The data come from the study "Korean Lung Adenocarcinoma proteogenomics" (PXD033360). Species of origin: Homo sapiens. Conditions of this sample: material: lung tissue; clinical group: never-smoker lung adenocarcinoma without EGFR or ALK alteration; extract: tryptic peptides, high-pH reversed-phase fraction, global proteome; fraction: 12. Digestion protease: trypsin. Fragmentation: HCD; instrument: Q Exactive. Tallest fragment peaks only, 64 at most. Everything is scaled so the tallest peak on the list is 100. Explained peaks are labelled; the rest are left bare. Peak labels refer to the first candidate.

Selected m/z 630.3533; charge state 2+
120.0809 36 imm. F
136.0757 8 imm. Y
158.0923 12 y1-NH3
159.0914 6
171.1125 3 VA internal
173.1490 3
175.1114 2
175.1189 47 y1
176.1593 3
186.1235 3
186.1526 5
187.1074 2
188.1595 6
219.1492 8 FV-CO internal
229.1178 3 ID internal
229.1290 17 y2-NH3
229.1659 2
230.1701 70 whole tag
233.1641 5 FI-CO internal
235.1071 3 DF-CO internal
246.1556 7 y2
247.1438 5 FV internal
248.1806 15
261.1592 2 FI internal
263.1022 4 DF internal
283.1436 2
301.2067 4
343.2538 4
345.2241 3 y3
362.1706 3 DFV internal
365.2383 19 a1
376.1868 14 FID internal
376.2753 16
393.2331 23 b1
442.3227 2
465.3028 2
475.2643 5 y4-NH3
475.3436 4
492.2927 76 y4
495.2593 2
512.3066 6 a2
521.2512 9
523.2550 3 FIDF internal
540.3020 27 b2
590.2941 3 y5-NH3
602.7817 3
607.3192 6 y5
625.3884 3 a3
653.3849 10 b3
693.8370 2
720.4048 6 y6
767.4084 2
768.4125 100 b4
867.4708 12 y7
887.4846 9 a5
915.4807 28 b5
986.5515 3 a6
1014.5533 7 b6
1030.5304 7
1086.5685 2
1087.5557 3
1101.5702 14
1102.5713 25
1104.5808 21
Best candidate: [+229.1629]-YFIDFVAR
Estimated confidence: high
Modified residues: a TMT 6/10/11-plex tag on the N-terminus; Theoretical neutral mass: 1258.6913 Da; Precursor error: +0.6 ppm; Bond coverage: 7 of 7; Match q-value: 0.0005; Protein: Kininogen-1 (KNG1, P01042); Position in protein: 317-324; Taxon: Homo sapiens; Measured neutral mass: 1258.692 Da; Stretches of unproven order: none